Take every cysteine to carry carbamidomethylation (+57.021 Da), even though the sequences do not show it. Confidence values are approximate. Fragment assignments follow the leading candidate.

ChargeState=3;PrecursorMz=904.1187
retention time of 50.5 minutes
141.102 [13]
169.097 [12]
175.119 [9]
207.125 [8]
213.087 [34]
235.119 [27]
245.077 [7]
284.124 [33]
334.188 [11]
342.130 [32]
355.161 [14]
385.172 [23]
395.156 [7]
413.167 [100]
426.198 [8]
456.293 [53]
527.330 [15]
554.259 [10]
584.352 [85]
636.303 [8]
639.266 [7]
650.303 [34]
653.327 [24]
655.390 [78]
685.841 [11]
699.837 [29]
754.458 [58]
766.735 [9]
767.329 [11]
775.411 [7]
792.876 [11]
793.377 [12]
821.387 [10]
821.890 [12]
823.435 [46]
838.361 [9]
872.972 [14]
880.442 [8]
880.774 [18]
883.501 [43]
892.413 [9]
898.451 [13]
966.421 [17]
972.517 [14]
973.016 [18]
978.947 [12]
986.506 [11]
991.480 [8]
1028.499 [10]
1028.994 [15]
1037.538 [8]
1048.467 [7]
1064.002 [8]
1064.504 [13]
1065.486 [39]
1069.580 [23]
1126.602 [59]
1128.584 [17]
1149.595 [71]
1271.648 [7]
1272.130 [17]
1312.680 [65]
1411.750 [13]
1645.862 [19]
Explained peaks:
* 175.119 = y1+ +R
* 456.293 = y4+ +PAL
* 527.330 = y5+ +A
* 584.352 = y6+ +G
* 655.390 = y7+ +A
* 754.458 = y8+ +V
* 883.501 = y9+ +E
* 1069.580 = y10+ +W
* 1126.602 = y11+ +G
* 1312.680 = y12+ +W
* 1411.750 = y13+ +V
* 1645.862 = y15+ +PH
* 823.435 = y15++
* 872.972 = y16++ +V
* 972.517 = y18++ +AQ
* 1149.595 = y21++ +PQ(+0.98)Q
* 880.442 = y24+++ +PDE
* 169.097 = b2+ +AP
* 284.124 = b3+ +D
* 413.167 = b4+ +E
* 639.266 = b6+ +PQ(+0.98)
* 767.329 = b7+ +Q
* 838.361 = b8+ +A
* 966.421 = b9+ +Q
* 1065.486 = b10+ +V
* 650.303 = b12++ +PH
* 699.837 = b13++ +V
* 792.876 = b14++ +W
* 821.387 = b15++ +G
* 978.947 = b17++ +WE
* 1064.002 = b19++ +VA
* 395.156 = b4-H2O+
* 1048.467 = b10-NH3+
* 141.102 = a2+
* 385.172 = a4+
* 898.451 = parent-NH3+++
* 207.125 = internal-PH-CO
* 213.087 = internal-PD
* 235.119 = internal-PH
* 245.077 = internal-DE
* 334.188 = internal-VPH
* 342.130 = internal-PDE
* 355.161 = internal-PQ(+0.98)Q
* 426.198 = internal-PQ(+0.98)QA
* 554.259 = internal-PQ(+0.98)QAQ
* 653.327 = internal-PQ(+0.98)QAQV
* 793.377 = b14++ M+1
* 821.890 = b15++ M+1
* 880.774 = y24+++ M+1
* 973.016 = y18++ M+1
* 1064.504 = b19++ M+1
ID: APDEPQ(+0.98)QAQVPHVWGWEVAGAPALR (favoured, 75%) / APDEPQQ(+0.98)AQVPHVWGWEVAGAPALR (outside chance, 20%)

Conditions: The sample analysed here came from Homo sapiens. Digestion of the proteins employed trypsin. The technique used to fragment the peptides was HCD.